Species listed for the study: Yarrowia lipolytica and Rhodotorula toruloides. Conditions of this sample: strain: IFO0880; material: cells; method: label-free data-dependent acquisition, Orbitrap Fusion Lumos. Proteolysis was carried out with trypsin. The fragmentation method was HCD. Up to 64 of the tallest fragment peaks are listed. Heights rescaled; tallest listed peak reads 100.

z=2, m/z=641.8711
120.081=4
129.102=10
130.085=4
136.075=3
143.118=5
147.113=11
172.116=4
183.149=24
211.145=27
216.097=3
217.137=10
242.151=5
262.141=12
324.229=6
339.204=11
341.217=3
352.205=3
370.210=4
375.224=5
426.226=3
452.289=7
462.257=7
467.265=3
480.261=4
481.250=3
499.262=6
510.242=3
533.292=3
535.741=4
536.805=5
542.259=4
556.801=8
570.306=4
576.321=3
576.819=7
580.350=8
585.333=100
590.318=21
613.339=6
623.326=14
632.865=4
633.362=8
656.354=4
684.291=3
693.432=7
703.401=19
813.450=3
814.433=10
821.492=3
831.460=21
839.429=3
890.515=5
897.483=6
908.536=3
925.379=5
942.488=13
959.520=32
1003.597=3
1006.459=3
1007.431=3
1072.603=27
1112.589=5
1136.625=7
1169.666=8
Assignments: 147.113: y1 +K | 262.141: y2 +D | 375.224: y3 +L | 462.257: y4 +S | 533.292: y5 +A | 590.318: y6 +G | 703.401: y7 +L | 352.205: y7(2+) | 831.460: y8 +Q | 959.520: y9 +Q | 480.261: y9(2+) | 1072.603: y10 +I | 536.805: y10(2+) | 1169.666: y11 +P | 585.333: y11(2+) | 211.145: b2 +LP | 324.229: b3 +I | 452.289: b4 +Q | 580.350: b5 +Q | 693.432: b6 +L | 821.492: b8 +GA | 1136.625: b11 +SLD | 129.102: y1-H2O | 130.085: y1-NH3 | 813.450: y8-H2O | 814.433: y8-NH3 | 942.488: y9-NH3 | 576.321: y11-H2O(2+) | 576.819: y11-NH3(2+) | 890.515: b9-H2O | 1003.597: b10-H2O | 183.149: a2 | 632.865: precursor-H2O(2+) | 633.362: precursor-NH3(2+) | 216.097: int GAS | 242.151: int IQ | 339.204: int PIQ | 370.210: int IQQ | 467.265: int PIQQ
Peptide call: LPIQQLGASLDK
ID confidence: 99%
Lower-ranked matches: nothing close
Calculated monoisotopic mass: 1281.7293 Da
Mass error: -1.2 ppm
Intensity explained: 80%
Bond coverage: 11 of 11
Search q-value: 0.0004
Neutral mass: 1281.728 Da